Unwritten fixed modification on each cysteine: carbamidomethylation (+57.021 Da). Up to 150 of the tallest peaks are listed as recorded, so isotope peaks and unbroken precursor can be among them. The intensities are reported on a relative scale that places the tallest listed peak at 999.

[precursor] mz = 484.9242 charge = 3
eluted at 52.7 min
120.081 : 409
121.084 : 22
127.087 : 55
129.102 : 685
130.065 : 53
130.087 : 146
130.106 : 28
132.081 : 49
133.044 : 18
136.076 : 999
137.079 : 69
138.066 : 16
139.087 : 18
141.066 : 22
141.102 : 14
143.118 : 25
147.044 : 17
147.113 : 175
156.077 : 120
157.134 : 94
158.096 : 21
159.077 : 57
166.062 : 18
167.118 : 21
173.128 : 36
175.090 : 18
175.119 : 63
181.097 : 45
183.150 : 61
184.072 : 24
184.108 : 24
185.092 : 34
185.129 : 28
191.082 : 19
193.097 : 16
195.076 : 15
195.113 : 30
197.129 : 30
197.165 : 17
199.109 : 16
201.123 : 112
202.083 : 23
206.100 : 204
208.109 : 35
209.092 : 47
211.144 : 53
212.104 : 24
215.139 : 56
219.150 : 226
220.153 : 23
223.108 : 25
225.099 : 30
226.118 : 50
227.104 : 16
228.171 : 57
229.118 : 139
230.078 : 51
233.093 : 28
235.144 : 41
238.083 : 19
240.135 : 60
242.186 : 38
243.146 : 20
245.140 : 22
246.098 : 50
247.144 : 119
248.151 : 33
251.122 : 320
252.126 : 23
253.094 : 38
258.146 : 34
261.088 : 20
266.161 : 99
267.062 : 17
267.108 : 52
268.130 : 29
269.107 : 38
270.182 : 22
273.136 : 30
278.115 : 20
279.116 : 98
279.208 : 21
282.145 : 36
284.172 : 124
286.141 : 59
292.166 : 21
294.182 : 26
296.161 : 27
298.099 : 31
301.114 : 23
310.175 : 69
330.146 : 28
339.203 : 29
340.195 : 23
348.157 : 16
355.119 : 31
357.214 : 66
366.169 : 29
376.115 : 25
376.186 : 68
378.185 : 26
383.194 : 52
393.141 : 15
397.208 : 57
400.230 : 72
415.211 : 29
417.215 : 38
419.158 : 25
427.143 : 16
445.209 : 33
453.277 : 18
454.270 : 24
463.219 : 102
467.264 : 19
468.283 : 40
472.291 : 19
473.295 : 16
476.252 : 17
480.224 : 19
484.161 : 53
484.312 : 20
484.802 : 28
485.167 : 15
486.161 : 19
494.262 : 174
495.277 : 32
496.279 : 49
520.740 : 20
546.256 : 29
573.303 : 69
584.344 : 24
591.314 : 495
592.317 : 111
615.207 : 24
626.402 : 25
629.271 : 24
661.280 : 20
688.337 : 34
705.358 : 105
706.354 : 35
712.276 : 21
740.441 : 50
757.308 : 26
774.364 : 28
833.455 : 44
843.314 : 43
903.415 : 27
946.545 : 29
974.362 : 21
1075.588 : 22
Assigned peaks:
y1 147.113
y2 310.175
y3 397.208
y3++ 199.109
y4 494.262
y5 591.314
y5++ 296.161
y6 705.358
y7 833.455
y8 946.545
y9 1075.588
b2 279.116
b3 378.185
y1-H2O 129.102
y1-NH3 130.087
y2-H2O 292.166
y4-H2O 476.252
y5-H2O 573.303
y6-NH3 688.337
a2 251.122
int(PP-CO) 167.118
int(NP-CO) 184.108
int(PS) 185.092
int(PP) 195.113
int(VE-CO) 201.123
int(NP) 212.104
int(FV-CO) 219.150
int(VE) 229.118
int(IK) 242.186
int(KN) 243.146
int(FV) 247.144
int(PPS) 282.145
int(PSY-H2O) 330.146
int(PSY) 348.157
int(FVE) 376.186
int(PPSY) 445.209
F immonium 120.081
Y immonium 136.076
F immonium M+1 121.084
y1-H2O M+1 130.106
Y immonium M+1 137.079
int(FV-CO) M+1 220.153
int(FV) M+1 248.151
a2 M+1 252.126
y5 M+1 592.317
Proposed sequence: MFVEIKNPPSYK, 99%
Chemical formula: C68H105N15O18S
Intensity explained: 58%
Bond coverage: 10 of 11
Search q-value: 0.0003
From protein: Uncharacterized protein TP-0789 domain-containing protein (TDE_0468, Q73QH5)
Organism: Treponema denticola
Neutral mass: 1451.751 Da
Residues whose order the peaks leave open: M1-F2

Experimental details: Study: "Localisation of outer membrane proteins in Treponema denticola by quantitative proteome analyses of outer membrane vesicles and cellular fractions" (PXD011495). The sample was sourced from Treponema denticola ATCC 35405. Recorded for this sample: strain: ATCC 35405. The peptides result from digestion with trypsin. The measurements used Q Exactive as the mass spectrometer and HCD for fragmentation.